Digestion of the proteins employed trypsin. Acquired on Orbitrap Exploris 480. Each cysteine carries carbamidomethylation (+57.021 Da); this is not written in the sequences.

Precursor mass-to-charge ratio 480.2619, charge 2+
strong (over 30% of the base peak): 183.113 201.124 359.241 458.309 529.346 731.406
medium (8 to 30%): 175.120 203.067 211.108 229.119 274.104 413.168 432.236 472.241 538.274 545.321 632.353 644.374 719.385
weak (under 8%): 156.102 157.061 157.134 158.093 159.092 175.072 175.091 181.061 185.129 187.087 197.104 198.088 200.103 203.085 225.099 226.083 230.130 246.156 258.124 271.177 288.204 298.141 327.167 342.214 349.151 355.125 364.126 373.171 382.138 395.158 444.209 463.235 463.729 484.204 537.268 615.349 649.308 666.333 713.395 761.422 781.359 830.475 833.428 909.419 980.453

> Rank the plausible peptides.
EVSDAVALR
Confidence: 99%

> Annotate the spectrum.
int(AL-CO) = 157.134 | y(1)-NH3 = 158.093 | int(SD-CO) = 175.072 | y(1) = 175.120 | int(AL) = 185.129 | a(2) = 201.124 | int(SD) = 203.067 | b(2)-H2O = 211.108 | b(2) = 229.119 | y(2)-NH3 = 271.177 | int(SDA) = 274.104 | y(2) = 288.204 | b(3)-H2O = 298.141 | y(3)-NH3 = 342.214 | y(3) = 359.241 | int(VSDA) = 373.171 | b(4)-H2O = 413.168 | y(4) = 458.309 | b(5)-H2O = 484.204 | y(5) = 529.346 | y(6) = 644.374 | y(7)-H2O = 713.395 | y(7) = 731.406 | y(8) = 830.475
Likely also present: AWMAAQDQPHER, 3+, precursor 480.55. Ions: b(2) = 258.124 | y(4) = 538.274 | y(5) = 666.333 | y(6) = 781.359 | y(7) = 909.419 | y(8) = 980.453